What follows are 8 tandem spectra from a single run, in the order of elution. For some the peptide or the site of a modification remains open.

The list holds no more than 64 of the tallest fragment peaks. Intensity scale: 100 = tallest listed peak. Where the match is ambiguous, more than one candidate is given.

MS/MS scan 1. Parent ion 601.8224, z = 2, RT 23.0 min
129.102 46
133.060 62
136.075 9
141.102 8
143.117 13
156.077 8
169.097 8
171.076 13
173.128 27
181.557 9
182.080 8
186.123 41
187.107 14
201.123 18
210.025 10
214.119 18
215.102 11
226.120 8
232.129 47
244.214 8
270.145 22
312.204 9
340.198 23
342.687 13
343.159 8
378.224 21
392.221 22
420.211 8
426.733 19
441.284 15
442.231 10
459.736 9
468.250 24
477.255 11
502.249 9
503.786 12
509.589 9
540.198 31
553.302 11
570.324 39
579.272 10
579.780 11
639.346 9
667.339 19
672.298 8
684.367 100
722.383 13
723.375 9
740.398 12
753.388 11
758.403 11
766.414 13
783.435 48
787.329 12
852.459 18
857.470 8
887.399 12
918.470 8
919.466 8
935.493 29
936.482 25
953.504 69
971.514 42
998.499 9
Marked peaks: none made
Top hit: unidentified

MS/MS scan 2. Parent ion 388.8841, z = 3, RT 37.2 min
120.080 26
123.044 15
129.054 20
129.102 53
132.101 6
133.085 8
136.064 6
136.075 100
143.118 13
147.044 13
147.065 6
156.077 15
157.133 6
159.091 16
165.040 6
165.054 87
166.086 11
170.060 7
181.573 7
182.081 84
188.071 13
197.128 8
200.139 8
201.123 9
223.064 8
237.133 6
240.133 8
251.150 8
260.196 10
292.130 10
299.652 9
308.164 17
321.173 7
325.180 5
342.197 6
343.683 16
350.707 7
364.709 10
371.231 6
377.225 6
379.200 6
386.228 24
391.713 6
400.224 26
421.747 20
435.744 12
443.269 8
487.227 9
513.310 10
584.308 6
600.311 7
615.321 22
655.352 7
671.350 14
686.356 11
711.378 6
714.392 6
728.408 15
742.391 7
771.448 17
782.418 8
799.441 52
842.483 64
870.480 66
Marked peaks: 136.08 -> immonium Y, 182.08 -> y(1), 299.65 -> b(6)-NH3++, 308.16 -> b(6)++, 364.71 -> b(7)++, 391.71 -> b(8)-NH3++, 400.22 -> b(8)++, 435.74 -> b(9)++, 615.32 -> b(6), 711.38 -> b(7)-NH3, 728.41 -> b(7), 771.45 -> a(8), 782.42 -> b(8)-NH3, 799.44 -> b(8), 842.48 -> a(9), 870.48 -> b(9)
Top hit: KSGRADLAAIY (confidence 0.90)
PTMs: none; Elemental formula: C51H85N15O16; Precursor mass error: +0.5 ppm; Protein: Glycerophosphocholine cholinephosphodiesterase ENPP6 (ENPP6, Q6UWR7); Order not fixed by the main ion series: K1-D6

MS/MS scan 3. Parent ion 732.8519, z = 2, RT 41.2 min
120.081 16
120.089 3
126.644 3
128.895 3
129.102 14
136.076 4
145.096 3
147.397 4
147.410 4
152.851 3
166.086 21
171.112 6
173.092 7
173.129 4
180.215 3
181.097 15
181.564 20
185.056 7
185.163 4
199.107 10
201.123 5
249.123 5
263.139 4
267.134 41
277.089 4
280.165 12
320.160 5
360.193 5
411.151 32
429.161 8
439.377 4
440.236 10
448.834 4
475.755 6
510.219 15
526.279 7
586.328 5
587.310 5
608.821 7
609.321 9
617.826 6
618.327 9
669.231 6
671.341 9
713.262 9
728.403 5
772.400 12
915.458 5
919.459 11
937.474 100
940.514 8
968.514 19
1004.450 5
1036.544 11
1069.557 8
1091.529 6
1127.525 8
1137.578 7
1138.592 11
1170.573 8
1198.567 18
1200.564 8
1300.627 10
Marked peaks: 120.08 -> immonium F, 145.10 -> int TA-CO, 166.09 -> y(1), 171.11 -> int PT-CO, 173.09 -> int TA, 173.13 -> int TV-CO, 181.10 -> int PT-H2O, 199.11 -> int PT, 201.12 -> int TV, 249.12 -> y(2)-H2O, 267.13 -> y(2), 320.16 -> y(3)-H2O, 411.15 -> b(4)-H2O, 429.16 -> b(4), 510.22 -> b(5)-H2O, 608.82 -> y(12)-H2O++, 609.32 -> y(12)-H2O++ M+1, 617.83 -> y(12)++, 919.46 -> y(9)-H2O, 937.47 -> y(9), 1036.54 -> y(10), 1127.53 -> b(11), 1137.58 -> y(11), 1170.57 -> a(12), 1198.57 -> b(12)
Top hit: DDPTVPRGSTTATF (confidence 0.99)
PTMs: none; Elemental formula: C62H97N17O24; Precursor mass error: +0.0 ppm; Protein: Glucose-6-phosphate 1-dehydrogenase (G6PD, P11413); Order not fixed by the main ion series: P6-T11

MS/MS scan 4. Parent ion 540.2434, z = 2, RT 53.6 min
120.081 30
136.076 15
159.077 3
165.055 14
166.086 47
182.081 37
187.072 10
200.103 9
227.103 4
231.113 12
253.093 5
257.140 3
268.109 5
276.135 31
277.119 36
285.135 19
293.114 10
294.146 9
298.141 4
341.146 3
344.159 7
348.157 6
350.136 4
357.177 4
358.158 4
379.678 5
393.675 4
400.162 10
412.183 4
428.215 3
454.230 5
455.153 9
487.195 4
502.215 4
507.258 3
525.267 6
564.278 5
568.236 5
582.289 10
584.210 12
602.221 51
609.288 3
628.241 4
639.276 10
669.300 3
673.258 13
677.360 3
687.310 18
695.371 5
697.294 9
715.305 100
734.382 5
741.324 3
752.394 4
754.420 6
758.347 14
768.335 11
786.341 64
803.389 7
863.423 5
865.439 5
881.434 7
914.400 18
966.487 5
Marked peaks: 120.08 -> immonium F, 166.09 -> y(1), 200.10 -> int AQ, 253.09 -> int HD, 257.14 -> a(2), 276.14 -> y(2)-H2O, 277.12 -> y(2)-NH3, 285.14 -> b(2), 294.15 -> y(2), 348.16 -> y(3)-NH3, 358.16 -> b(6)++, 393.68 -> b(7)++, 400.16 -> b(3), 428.22 -> int DLAQ, 455.15 -> int HDSD, 487.20 -> b(4), 584.21 -> b(5)-H2O, 602.22 -> b(5), 687.31 -> a(6), 697.29 -> b(6)-H2O, 715.31 -> b(6), 758.35 -> a(7), 768.34 -> b(7)-H2O, 786.34 -> b(7), 914.40 -> b(8)
Top hit: FHDSDLAQF (confidence 0.98)
PTMs: none; Elemental formula: C49H66N12O16; Precursor mass error: +0.3 ppm; Protein: Tripeptidyl-peptidase 1 (TPP1, O14773); Order not fixed by the main ion series: F1-H2

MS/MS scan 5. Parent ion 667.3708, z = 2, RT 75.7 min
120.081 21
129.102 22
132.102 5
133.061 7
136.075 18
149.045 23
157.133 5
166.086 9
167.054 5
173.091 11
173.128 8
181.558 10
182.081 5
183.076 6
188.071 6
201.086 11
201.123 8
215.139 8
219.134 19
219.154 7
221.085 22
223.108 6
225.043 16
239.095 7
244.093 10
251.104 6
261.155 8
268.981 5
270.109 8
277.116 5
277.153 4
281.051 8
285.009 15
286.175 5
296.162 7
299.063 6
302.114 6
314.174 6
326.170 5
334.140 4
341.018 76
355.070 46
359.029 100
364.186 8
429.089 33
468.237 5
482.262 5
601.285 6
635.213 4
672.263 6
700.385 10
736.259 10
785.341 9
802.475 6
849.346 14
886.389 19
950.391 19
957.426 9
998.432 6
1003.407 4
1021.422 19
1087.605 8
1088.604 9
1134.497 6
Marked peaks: none made
Top hit: no reliable match

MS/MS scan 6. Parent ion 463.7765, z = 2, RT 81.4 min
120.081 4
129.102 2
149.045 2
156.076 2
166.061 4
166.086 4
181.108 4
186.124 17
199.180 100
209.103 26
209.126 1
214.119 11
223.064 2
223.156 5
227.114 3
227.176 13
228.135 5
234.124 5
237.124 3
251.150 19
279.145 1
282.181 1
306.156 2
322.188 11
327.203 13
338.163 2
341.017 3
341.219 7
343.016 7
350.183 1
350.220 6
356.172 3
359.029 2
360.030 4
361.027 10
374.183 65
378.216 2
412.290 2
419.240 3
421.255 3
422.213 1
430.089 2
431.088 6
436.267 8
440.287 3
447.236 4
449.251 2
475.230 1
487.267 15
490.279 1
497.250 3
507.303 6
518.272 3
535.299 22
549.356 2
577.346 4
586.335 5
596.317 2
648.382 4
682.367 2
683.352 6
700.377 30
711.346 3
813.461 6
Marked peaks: 120.08 -> immonium F, 166.09 -> y(1), 181.11 -> int HA-CO, 186.12 -> int NV-CO, 199.18 -> a(2), 209.10 -> int HA, 214.12 -> int NV, 223.16 -> int IH-CO, 227.18 -> b(2), 228.14 -> int IN, 237.12 -> y(2), 251.15 -> int IH, 322.19 -> int IHA, 327.20 -> int INV, 341.22 -> b(3), 350.22 -> int VIH, 356.17 -> y(3)-H2O, 374.18 -> y(3), 412.29 -> a(4), 421.26 -> int VIHA, 440.29 -> b(4), 487.27 -> y(4), 586.34 -> y(5), 683.35 -> y(6)-NH3, 700.38 -> y(6), 813.46 -> y(7)
Top hit: LINVIHAF (confidence 0.99)
PTMs: none; Elemental formula: C45H71N11O10; Precursor mass error: -0.1 ppm; Protein: Myelin proteolipid protein (PLP1, P60201); Order not fixed by the main ion series: none

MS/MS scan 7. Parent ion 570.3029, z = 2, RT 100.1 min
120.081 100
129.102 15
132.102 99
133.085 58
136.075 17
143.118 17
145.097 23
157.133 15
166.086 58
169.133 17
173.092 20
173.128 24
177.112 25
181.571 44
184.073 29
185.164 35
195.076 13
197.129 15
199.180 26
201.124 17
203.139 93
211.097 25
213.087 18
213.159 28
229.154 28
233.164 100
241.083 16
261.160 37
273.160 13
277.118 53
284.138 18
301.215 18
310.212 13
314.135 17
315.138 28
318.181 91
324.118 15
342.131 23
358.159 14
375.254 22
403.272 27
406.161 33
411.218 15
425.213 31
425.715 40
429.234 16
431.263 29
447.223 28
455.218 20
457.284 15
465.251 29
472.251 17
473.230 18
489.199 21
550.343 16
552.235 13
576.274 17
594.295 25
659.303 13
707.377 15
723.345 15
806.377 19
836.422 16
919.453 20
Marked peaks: 120.08 -> immonium F, 132.10 -> y(1), 203.14 -> y(2), 233.16 -> a(2), 261.16 -> b(2), 318.18 -> b(3), 403.27 -> a(4), 406.16 -> int FEE, 431.26 -> b(4), 447.22 -> int GLFE, 465.25 -> int FGLF, 707.38 -> b(6), 836.42 -> b(7), 919.45 -> b(8)-H2O
Top hit: IFGLFEETAL (confidence 0.95)
PTMs: none; Elemental formula: C55H82N10O16; Precursor mass error: +0.2 ppm; Order not fixed by the main ion series: I1-F2, F5-E6

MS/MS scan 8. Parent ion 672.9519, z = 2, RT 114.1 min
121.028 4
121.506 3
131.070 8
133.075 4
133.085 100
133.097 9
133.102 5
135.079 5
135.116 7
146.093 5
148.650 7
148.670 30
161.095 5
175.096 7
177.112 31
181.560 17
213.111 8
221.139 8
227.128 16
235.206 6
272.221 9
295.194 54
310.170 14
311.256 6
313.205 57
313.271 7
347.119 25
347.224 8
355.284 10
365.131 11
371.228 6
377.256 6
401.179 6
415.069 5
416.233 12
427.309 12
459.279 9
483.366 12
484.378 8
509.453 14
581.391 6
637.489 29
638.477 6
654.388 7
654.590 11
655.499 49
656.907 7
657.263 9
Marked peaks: none made
Top hit: no reliable match

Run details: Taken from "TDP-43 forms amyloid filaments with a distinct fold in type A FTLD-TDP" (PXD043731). Sample origin: Homo sapiens. The proteins were cleaved with chymotrypsin. Acquisition details: instrument Orbitrap Eclipse, fragmentation HCD.